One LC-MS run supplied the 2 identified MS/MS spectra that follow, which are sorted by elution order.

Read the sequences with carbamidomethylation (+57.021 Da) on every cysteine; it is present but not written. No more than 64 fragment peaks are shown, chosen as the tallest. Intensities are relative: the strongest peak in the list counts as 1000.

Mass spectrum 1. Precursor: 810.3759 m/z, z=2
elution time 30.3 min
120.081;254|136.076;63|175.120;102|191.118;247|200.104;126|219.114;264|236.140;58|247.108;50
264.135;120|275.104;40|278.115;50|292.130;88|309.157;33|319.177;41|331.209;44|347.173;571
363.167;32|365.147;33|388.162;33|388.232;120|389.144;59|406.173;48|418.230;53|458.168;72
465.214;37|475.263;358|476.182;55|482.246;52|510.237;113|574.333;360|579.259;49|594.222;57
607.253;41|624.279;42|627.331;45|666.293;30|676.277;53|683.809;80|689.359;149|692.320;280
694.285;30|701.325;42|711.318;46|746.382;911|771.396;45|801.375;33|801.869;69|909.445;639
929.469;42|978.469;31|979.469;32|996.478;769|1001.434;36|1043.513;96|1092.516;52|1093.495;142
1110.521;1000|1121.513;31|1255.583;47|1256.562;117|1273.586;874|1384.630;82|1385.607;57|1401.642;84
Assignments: y1 (175.12) | y3 (331.21) | y4 (388.23) | y5 (475.26) | y6 (574.33) | y7 (689.36) | y8 (746.38) | y9 (909.45) | y10 (996.48) | y11 (1110.52) | y12 (1273.59) | y13 (1401.64) | y13 2+ (701.33) | b2 (219.11) | b3 (347.17) | b4 (510.24) | b5 (624.28) | b6 (711.32) | y10-H2O (978.47) | y11-H2O (1092.52) | y11-NH3 (1093.50) | y12-H2O (1255.58) | y12-NH3 (1256.56) | y13-NH3 (1384.63) | y13-H2O 2+ (692.32) | b5-NH3 (607.25) | b6-NH3 (694.29) | a2 (191.12) | a3 (319.18) | precursor-H2O 2+ (801.38) | precursor-NH3 2+ (801.87) | internal AQ (200.10) | internal QY-CO (264.14) | internal YN (278.12) | internal QY (292.13) | internal AQY (363.17) | internal YNS (365.15) | internal QYN (406.17) | F immonium (120.08) | Y immonium (136.08) | y10-H2O iso1 (979.47)
Peptide call: FAQYNSYGDVSGGVR
Confidence: 99%

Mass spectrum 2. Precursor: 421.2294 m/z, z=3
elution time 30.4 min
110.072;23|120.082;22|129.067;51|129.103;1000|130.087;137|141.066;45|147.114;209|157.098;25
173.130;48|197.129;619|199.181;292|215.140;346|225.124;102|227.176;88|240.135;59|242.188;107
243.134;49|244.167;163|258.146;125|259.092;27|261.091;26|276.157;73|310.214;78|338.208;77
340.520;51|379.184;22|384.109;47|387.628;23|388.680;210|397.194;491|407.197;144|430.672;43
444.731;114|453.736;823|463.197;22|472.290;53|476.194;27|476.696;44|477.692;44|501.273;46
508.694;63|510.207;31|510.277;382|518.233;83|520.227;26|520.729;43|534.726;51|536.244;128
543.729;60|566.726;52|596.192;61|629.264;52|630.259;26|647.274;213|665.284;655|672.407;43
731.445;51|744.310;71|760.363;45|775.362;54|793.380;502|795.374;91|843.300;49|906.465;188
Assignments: y1 (147.11) | y2 (276.16) | y3 (407.20) | y4 (536.24) | y5 (665.28) | y6 (793.38) | y6 2+ (397.19) | y7 (906.47) | y7 2+ (453.74) | y8 2+ (510.28) | y8 3+ (340.52) | b2 (243.13) | y1-H2O (129.10) | y1-NH3 (130.09) | y2-H2O (258.15) | y4-H2O (518.23) | y5-H2O (647.27) | y6-H2O (775.36) | y6-NH3 2+ (388.68) | y7-H2O 2+ (444.73) | y8-H2O 2+ (501.27) | b2-H2O (225.12) | b3-H2O (338.21) | a2 (215.14) | internal LI-CO (199.18) | internal LI (227.18) | internal LK (242.19) | internal EE (259.09) | internal EM (261.09)
Peptide call: Q[Deamidated]LILKEEMEK
Confidence: 99%

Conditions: The material is from Homo sapiens. Frag. method: HCD.